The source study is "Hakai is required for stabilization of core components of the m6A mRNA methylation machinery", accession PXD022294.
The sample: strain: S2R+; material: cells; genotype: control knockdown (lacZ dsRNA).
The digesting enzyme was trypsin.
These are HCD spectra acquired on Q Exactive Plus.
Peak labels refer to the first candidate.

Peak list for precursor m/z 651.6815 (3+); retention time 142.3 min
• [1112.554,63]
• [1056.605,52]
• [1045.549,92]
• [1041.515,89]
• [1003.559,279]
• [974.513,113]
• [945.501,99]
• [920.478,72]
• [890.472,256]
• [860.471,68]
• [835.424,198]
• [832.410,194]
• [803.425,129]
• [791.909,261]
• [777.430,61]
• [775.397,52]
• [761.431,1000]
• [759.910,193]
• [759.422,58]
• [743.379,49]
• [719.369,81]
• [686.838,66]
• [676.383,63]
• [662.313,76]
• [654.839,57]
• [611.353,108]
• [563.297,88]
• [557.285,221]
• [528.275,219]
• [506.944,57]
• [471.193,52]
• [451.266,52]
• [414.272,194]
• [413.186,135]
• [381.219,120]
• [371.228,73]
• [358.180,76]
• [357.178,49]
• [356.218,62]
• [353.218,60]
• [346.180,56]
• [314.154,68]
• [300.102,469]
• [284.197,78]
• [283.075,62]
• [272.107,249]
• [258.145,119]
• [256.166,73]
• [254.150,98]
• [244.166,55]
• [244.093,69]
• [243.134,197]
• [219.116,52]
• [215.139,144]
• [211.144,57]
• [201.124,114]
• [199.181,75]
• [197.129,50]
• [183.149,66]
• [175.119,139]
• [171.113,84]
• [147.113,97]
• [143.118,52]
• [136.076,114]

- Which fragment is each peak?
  [(147.11, "y1"), (414.27, "y4"), (1041.52, "y10"), (1112.55, "y11"), (686.84, "y13^2"), (743.38, "y14^2"), (791.91, "y15^2"), (835.42, "y16^2"), (557.29, "y16^3"), (920.48, "y18^2"), (171.11, "b2"), (284.20, "b3"), (371.23, "b4"), (654.84, "y13-CH4SO^2"), (759.91, "y15-CH4SO^2"), (803.43, "y16-CH4SO^2"), (353.22, "b4-H2O"), (143.12, "a2")]

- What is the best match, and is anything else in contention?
  LGISPLM(+15.99)LAAM(+15.99)NGHTPAVK, probability 99%